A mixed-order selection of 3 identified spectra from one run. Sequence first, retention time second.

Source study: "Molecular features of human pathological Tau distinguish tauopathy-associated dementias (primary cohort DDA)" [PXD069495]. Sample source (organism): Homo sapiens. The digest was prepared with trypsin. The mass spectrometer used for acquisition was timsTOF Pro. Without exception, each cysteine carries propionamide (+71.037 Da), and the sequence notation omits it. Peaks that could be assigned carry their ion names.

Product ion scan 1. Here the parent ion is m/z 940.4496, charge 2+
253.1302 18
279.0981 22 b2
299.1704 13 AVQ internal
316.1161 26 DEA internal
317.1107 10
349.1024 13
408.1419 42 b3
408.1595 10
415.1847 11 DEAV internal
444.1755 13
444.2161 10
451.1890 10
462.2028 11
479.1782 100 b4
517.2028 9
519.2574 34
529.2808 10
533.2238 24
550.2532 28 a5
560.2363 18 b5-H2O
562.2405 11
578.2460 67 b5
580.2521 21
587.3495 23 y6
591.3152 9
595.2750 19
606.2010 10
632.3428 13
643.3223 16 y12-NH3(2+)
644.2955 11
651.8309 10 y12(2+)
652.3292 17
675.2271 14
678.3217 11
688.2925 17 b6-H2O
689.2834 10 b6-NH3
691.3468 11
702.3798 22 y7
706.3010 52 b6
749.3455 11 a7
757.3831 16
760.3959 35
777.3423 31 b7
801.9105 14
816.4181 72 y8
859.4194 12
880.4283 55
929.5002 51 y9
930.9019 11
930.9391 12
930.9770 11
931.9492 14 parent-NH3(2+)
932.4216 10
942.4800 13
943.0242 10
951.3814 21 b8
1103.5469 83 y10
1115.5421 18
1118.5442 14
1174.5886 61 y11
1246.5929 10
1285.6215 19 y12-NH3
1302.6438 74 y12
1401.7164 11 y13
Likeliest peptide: YDEAVQACLNDGAQIAK [99%]
RT (min): 53.3

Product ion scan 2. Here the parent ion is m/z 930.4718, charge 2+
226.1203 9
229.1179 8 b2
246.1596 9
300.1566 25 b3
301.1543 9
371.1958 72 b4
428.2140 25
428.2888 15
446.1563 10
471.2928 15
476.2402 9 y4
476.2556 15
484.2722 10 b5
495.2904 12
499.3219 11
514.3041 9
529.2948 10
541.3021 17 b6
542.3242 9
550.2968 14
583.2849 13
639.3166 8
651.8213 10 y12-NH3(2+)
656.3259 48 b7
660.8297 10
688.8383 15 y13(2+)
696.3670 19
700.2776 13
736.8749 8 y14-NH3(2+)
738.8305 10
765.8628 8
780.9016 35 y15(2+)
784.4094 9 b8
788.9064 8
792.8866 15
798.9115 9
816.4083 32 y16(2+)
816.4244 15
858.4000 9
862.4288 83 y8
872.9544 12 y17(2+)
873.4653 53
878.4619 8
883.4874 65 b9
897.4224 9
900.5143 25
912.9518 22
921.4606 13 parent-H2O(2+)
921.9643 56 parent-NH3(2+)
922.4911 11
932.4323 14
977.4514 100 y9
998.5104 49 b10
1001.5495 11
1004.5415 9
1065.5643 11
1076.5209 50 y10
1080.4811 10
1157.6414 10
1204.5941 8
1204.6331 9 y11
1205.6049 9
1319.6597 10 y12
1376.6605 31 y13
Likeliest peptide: DLAALGDKVN(deam)SLGETAER [99%]
RT (min): 55.7

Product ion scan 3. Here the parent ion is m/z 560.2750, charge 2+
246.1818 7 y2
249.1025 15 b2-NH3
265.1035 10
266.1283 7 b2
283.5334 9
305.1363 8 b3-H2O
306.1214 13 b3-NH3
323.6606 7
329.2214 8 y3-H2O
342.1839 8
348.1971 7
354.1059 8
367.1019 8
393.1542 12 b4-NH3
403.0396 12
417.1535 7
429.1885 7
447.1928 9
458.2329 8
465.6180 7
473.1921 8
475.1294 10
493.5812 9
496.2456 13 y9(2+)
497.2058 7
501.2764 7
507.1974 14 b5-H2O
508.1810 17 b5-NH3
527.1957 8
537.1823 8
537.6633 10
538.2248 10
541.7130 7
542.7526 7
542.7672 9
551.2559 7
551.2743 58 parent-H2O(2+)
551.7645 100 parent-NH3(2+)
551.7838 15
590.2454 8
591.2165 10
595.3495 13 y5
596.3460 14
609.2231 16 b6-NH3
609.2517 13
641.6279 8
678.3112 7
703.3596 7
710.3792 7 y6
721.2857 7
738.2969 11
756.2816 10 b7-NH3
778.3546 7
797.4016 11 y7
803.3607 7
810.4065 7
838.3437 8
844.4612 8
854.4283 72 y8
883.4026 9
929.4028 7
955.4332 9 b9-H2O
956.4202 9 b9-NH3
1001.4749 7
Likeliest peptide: QHGSN(deam)TFTVK [99%]
RT (min): 6.0